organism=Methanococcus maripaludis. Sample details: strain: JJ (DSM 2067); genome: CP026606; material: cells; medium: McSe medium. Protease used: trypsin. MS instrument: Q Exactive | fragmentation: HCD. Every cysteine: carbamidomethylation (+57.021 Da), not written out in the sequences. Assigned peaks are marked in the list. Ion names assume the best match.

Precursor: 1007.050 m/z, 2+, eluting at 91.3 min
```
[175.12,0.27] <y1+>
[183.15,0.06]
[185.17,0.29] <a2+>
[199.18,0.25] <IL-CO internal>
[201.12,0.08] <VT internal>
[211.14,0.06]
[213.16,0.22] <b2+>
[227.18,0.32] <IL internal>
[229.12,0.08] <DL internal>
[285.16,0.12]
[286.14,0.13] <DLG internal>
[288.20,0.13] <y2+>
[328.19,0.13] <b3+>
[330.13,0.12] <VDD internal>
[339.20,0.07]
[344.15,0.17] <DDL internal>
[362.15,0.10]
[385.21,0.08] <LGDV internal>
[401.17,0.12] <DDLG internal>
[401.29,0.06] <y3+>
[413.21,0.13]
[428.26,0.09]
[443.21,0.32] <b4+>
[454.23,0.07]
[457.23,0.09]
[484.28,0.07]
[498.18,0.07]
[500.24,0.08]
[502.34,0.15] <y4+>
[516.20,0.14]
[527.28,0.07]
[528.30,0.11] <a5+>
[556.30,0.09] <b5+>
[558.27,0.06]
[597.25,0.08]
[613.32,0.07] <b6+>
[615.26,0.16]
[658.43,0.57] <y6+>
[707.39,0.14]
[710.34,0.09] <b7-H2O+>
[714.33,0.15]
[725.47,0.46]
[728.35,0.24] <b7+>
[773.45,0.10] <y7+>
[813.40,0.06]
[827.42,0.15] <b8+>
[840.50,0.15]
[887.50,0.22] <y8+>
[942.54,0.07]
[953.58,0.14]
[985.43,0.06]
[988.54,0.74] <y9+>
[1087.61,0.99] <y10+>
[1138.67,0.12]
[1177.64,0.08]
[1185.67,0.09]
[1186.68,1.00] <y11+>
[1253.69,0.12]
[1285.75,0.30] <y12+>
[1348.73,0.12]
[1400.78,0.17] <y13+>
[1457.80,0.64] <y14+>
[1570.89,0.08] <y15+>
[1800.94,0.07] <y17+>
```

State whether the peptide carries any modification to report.
No.

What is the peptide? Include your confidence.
{"LVDDLGDVVVTNDGVTILR": "near certain, 99%"}

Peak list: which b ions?
b2, b3, b4, b5, b6, b7 and b8.

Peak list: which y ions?
y1, y2, y3, y4, y6, y7, y8, y9, y10, y11, y12, y13, y14, y15 and y17.

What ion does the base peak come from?
m/z 1186.68 is assigned as y11+, that is, the last 11 residues (VVTNDGVTILR), charge 1+.